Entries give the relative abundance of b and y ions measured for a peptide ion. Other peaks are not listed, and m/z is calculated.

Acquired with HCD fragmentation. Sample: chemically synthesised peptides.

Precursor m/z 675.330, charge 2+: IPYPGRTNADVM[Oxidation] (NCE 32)
166.053	329 (y1)
211.144	282 (b2)
265.122	117 (y2)
374.207	82 (b3)
380.149	14 (y3)
488.729	216 (y9²⁺)
543.272	94 (b10²⁺)
570.261	63 (y10²⁺)
592.807	21 (b11²⁺)
618.788	160 (y11²⁺)
822.377	8 (y7)
879.399	53 (y8)
899.473	11 (b8)
970.510	25 (b9)
976.452	999 (y9)
1085.537	190 (b10)
1139.515	243 (y10)
1184.606	64 (b11)
1236.568	89 (y11)

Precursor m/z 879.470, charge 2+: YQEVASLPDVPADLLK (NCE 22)
147.113	63 (y1)
292.129	159 (b2)
421.172	110 (b3)
520.240	93 (b4)
591.277	112 (b5)
656.398	169 (y6)
678.309	64 (b6)
755.466	42 (y7)
791.393	263 (b7)
967.546	999 (y9)
1080.630	130 (y10)
1102.542	58 (b10)
1167.662	219 (y11)
1238.699	200 (y12)
1337.767	79 (y13)
1466.810	52 (y14)

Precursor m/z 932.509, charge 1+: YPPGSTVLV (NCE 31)
231.170	19 (y2)
261.123	344 (b2)
358.176	29 (b3)
415.198	83 (b4)
502.230	81 (b5)
603.277	75 (b6)
672.393	188 (y7)
702.346	343 (b7)
769.445	999 (y8)
815.430	218 (b8)

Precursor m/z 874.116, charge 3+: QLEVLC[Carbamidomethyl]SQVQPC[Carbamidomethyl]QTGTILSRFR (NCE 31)
175.119	275 (y1)
242.150	228 (b2)
371.193	294 (b3)
718.377	372 (y12²⁺)
782.407	330 (y13²⁺)
830.408	167 (b7)
831.941	264 (y14²⁺)
895.970	177 (y15²⁺)
939.486	558 (y16²⁺)
1019.501	999 (y17²⁺)
1076.043	929 (y18²⁺)
1125.578	496 (y19²⁺)
1190.099	606 (y20²⁺)

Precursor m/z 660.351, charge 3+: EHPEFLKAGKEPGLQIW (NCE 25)
205.097	999 (y1)
267.109	928 (b2)
318.181	312 (y2)
446.240	19 (y3)
493.204	22 (b4)
633.828	39 (b11²⁺)
640.273	61 (b5)
713.398	77 (y6)
743.924	31 (y13²⁺)
753.357	85 (b6)
767.407	78 (b14²⁺)
831.436	421 (b15²⁺)
856.972	633 (y15²⁺)
887.978	195 (b16²⁺)
1027.557	42 (y9)
1098.594	64 (y10)

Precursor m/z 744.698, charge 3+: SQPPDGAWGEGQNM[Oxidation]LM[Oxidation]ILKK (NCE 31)
147.113	229 (y1)
216.098	844 (b2)
275.208	155 (y2)
313.151	49 (b3)
388.292	122 (y3)
501.376	50 (y4)
604.331	55 (y10²⁺)
648.411	54 (y5)
697.363	51 (y12²⁺)
761.495	103 (y6)
854.431	72 (y15²⁺)
960.471	166 (y17²⁺)
1008.998	999 (y18²⁺)
1022.574	78 (y8)
1207.654	47 (y10)

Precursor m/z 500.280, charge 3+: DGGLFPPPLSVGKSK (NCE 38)
147.113	148 (y1)
173.056	450 (b2)
230.077	999 (b3)
234.145	175 (y2)
343.161	199 (b4)
359.727	15 (y7²⁺)
362.240	39 (y3)
408.253	240 (y8²⁺)
419.261	194 (y4)
456.779	935 (y9²⁺)
490.230	72 (b5)
505.306	438 (y10²⁺)
518.330	102 (y5)
578.840	14 (y11²⁺)
587.282	31 (b6)
605.362	341 (y6)
684.335	26 (b7)
718.446	127 (y7)
815.499	599 (y8)
912.551	659 (y9)
1009.604	49 (y10)

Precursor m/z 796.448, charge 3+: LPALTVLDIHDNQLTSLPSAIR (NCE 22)
175.119	48 (y1)
211.144	183 (b2)
272.166	45 (y5²⁺)
282.181	389 (b3)
288.203	28 (y2)
395.265	356 (b4)
496.313	158 (b5)
537.321	88 (b10²⁺)
543.319	871 (y10²⁺)
543.325	871 (y5)
594.835	68 (b11²⁺)
595.381	134 (b6)
651.856	60 (b12²⁺)
656.409	128 (y6)
708.465	84 (b7)
715.886	555 (b13²⁺)
726.384	381 (y13²⁺)
743.441	312 (y7)
772.428	619 (b14²⁺)
782.926	999 (y14²⁺)
822.951	191 (b15²⁺)
823.492	554 (b8)
840.439	215 (y15²⁺)
844.489	631 (y8)
866.467	119 (b16²⁺)
896.981	385 (y16²⁺)
923.009	195 (b17²⁺)
946.515	360 (y17²⁺)
957.573	174 (y9)
997.039	718 (y18²⁺)
1053.581	217 (y19²⁺)
1085.631	40 (y10)
1089.100	401 (y20²⁺)
1107.112	32 (b21²⁺)
1137.626	59 (y21²⁺)
1199.674	51 (y11)

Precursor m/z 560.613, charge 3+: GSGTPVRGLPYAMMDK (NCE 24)
145.061	82 (b2)
147.113	51 (y1)
303.130	107 (b4)
393.180	15 (y3)
413.233	41 (b9²⁺)
428.191	220 (y7²⁺)
524.221	38 (y4)
591.294	14 (y10²⁺)
595.258	63 (y5)
640.828	13 (y11²⁺)
689.354	999 (y12²⁺)
712.374	20 (b8)
739.878	92 (y13²⁺)
758.321	59 (y6)
768.389	512 (y14²⁺)
825.458	129 (b9)
855.374	323 (y7)